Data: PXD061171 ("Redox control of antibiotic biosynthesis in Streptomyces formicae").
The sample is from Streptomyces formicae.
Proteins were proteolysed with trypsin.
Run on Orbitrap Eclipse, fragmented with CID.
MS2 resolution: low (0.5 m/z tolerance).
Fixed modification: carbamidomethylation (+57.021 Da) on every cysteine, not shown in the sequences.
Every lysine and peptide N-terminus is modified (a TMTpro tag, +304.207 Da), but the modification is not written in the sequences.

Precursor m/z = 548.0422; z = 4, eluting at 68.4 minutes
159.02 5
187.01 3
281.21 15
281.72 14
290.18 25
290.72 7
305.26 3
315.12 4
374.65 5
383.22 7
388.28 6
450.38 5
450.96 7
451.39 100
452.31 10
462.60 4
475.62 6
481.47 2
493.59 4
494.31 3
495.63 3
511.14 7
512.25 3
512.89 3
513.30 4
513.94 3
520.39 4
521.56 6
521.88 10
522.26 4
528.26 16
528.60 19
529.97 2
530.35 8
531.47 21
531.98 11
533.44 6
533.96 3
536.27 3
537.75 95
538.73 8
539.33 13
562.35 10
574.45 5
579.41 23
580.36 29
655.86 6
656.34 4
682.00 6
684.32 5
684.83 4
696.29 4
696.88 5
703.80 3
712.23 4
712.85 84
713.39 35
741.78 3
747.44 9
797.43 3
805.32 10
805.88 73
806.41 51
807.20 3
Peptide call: VLDDYREDGGWQK [0.99]
Mods: only the fixed ones
Chemical formula: C85[13C]14H151N21[15N]4O30
Calculated monoisotopic mass: 2188.1410 Da
Precursor error: -0.6 ppm
Share of listed intensity explained: 40%
Bond coverage: 5 of 12
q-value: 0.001
Species: Streptomyces formicae
Order not fixed by the main ion series: V1-D4, Y5-R6, E7-G10
Matched peaks: imm(W) (159.02) | y2^2 (290.18) | y1 (451.39) | y1 isotope (452.31) | b6^2 (533.96) | y7^2 or y2-NH3 (562.35) | y2 (579.41) | b10^2 (712.85) | b4 (747.44) | b11^2 (805.88)